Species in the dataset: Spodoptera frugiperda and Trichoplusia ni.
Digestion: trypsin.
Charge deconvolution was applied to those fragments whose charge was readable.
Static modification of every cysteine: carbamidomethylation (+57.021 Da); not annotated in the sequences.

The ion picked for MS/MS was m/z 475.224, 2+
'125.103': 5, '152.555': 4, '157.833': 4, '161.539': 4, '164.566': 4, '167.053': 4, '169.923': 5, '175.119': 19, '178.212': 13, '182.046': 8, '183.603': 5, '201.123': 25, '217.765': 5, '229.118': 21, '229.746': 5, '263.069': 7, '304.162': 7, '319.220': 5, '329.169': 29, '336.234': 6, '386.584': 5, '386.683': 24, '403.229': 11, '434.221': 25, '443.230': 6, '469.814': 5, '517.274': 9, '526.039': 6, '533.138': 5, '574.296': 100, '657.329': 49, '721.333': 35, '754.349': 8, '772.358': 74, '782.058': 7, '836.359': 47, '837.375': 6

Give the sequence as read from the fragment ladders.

Precursor: m/z 475.224; charge: 2+; neutral mass: 948.433 Da.

Reading from the C-terminal end, the y series starts at water plus a proton (19.018):
y1 175.119: +156.101 = R
y2 304.162: +129.043 = E
y3 403.229: +99.067 = V
y4 517.274: +114.045 = N
y5 574.296: +57.022 = G
y6 721.333: +147.037 = M(+15.99)
y7 836.359: +115.026 = D
From: last y ion; to: whole peptide (MH+); difference: 113.08 = L/I

LDM(+15.99)GNVER, calculated mass 948.433 Da, is the peptide that was matched. Telling L from I takes more than these masses.

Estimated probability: 0.99
Fragment annotation:
m/z 175.119: y_1
m/z 201.123: a_2
m/z 229.118: b_2
m/z 263.069: DM(+15.99) internal
m/z 304.162: y_2
m/z 403.229: y_3
m/z 517.274: y_4
m/z 574.296: y_5
m/z 657.329: y_6-CH4SO
m/z 721.333: y_6
m/z 772.358: y_7-CH4SO
m/z 836.359: y_7